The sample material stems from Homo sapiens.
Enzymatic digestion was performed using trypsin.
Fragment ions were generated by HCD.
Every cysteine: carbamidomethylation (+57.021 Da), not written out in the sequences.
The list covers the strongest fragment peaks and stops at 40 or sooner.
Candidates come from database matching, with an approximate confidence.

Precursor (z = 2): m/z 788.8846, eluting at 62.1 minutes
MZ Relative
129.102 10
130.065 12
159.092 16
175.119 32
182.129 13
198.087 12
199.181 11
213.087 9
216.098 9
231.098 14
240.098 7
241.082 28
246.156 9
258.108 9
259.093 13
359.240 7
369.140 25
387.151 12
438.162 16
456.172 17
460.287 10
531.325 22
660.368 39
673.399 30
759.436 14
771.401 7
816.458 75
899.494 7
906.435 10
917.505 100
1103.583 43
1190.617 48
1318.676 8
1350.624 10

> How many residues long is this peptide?
14 amino acid residues.

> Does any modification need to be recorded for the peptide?
No, none to report.

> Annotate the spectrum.
y1 at 175.119, y2 at 246.156, y3 at 359.240, y4 at 460.287, y5 at 531.325, y6 at 660.368, y7 at 759.436, y8 at 816.458, y9 at 917.505, y10 at 1103.583, y11 at 1190.617, y12 at 1318.676, b2 at 259.093, b3 at 387.151, y9-H2O at 899.494, b2-H2O at 241.082, b3-H2O at 369.140, b4-H2O at 456.172, a2 at 231.098, internal-QS-H2O at 198.087, internal-QS at 216.098, internal-EQ-H2O at 240.098, internal-EQ at 258.108, imm W at 159.092

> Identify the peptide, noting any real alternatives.
EEQSWTGVEATLAR, 99%

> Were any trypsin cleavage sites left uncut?
No.